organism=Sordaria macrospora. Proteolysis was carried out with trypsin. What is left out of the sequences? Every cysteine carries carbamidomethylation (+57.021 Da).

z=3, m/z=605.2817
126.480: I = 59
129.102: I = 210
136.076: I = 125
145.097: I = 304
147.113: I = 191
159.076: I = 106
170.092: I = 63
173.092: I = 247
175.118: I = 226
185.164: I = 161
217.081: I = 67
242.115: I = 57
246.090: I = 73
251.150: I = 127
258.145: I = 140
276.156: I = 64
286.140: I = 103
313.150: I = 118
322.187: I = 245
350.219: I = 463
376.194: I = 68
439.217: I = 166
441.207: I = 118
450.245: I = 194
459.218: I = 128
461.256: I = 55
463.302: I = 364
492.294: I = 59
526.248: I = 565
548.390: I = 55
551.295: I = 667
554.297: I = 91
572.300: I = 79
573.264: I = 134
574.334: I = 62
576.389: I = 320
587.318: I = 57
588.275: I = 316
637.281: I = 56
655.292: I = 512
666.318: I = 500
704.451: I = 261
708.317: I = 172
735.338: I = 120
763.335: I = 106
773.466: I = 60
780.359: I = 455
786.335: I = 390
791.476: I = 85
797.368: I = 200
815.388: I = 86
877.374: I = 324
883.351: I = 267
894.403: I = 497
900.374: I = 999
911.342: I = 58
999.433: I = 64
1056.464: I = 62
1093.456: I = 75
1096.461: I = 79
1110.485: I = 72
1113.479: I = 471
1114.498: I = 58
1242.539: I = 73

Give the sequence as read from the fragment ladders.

The precursor, m/z 605.2817 with charge state 3+, has neutral mass 1812.823 Da.

We read the y series from the C-terminus, starting from water plus a proton (19.018):
y1 147.113: +128.095 = K
y2 276.156: +129.043 = E
y3 439.217: +163.061 = Y
y4 526.248: +87.031 = S
y5 655.292: +129.044 = E
y6 786.335: +131.043 = M
y7 900.374: +114.039 = N
y8 999.433: +99.059 = V
y9 1056.464: +57.031 = G
y10 1113.479: +57.015 = G
y11 1242.539: +129.060 = E
Remainder from the last y ion to MH+: 571.29 = a stretch of undetermined residues

We read the b series from the N-terminus, starting from a proton (1.007):
b2 173.092: +172.085 = possibly A + T
b? 459.218: +286.126 = a stretch of undetermined residues
b? 572.300: +113.082 = L/I
b? 815.388: +243.088 = possibly D + Q, or E + N, or G + W

These steps get as far as [172.085][286.126]LEGGVNMESYEK, leaving the gaps open. Leu and Ile weigh the same, so both are written L.

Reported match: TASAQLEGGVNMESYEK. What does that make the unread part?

TA weighs 172.085, for the gap of 172.085.
SAQ weighs 286.128, for the gap of 286.126.
Total: 1812.820 Da calculated, 1812.823 Da from the precursor.

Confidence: almost certain, 99%
Peaks accounted for: 900.374 y7; 526.248 y4; 655.292 y5; 1113.479 y10; 786.335 y6; 145.097 a2; 883.351 y7-NH3; 173.092 b2; 129.102 y1-H2O; 797.368 b9-H2O; 147.113 y1; 439.217 y3; 258.145 y2-H2O; 459.218 b5; 136.076 imm Y; 441.207 b5-H2O; 313.150 b4-H2O; 159.076 int(AS); 554.297 b6-H2O; 815.388 b9; 572.300 b6; 1096.461 y10-NH3; 1242.539 y11; 246.090 int(NM); 217.081 int(ES); 276.156 y2; 999.433 y8; 1056.464 y9; 242.115 b3-H2O; 637.281 y5-H2O
Probable co-eluting peptide: LVHLLQSENNDTQFR [z=3] - 175.118 y1; 322.187 y2; 350.219 b3; 450.245 y3; 463.302 b4; 551.295 y4; 576.389 b5; 666.318 y5; 780.359 y6; 791.476 b7; 894.403 y7; 1110.485 y9